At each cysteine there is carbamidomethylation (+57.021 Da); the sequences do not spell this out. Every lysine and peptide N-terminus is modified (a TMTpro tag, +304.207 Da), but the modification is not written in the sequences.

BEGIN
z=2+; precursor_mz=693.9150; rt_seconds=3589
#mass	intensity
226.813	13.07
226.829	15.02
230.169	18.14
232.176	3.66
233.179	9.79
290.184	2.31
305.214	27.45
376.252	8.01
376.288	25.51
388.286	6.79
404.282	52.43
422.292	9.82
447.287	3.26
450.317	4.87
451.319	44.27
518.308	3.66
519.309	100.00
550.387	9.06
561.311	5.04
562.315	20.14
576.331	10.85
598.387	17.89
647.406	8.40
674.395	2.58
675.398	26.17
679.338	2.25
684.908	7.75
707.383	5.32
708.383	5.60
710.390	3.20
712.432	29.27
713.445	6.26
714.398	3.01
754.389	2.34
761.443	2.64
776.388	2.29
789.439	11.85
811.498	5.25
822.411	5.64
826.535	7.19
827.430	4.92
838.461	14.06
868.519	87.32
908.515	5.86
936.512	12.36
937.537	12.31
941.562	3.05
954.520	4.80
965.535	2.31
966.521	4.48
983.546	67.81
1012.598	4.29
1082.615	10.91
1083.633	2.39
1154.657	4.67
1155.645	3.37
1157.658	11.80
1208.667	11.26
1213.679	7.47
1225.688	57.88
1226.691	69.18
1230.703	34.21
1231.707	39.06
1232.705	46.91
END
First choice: VN(deam)GVNFK
Estimated probability: 0.99
Lower-ranked matches: none close
Formula: C51[13C]14H105N11[15N]4O17 | Theoretical neutral mass: 1385.8164 Da | Mass error: -0.7 ppm | Matched intensity: 51% | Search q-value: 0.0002 | Source protein: Uncharacterized protein (Bd2058, Q6MLF3) | Species: Bdellovibrio bacteriovorus | Precursor neutral mass: 1385.815 Da
What each peak is: [(451.319, "y1"), (598.387, "y2"), (712.432, "y3"), (811.498, "y4"), (868.519, "y5"), (983.546, "y6"), (404.282, "b1"), (519.309, "b2"), (576.331, "b3"), (675.398, "b4"), (789.439, "b5"), (936.512, "b6"), (966.521, "y6-NH3"), (376.288, "a1"), (647.406, "a4"), (761.443, "a5"), (908.515, "a6"), (684.908, "precursor-H2O++"), (305.214, "whole tag")]

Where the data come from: The enzyme used for digestion was trypsin. Instrument = Orbitrap Fusion Lumos.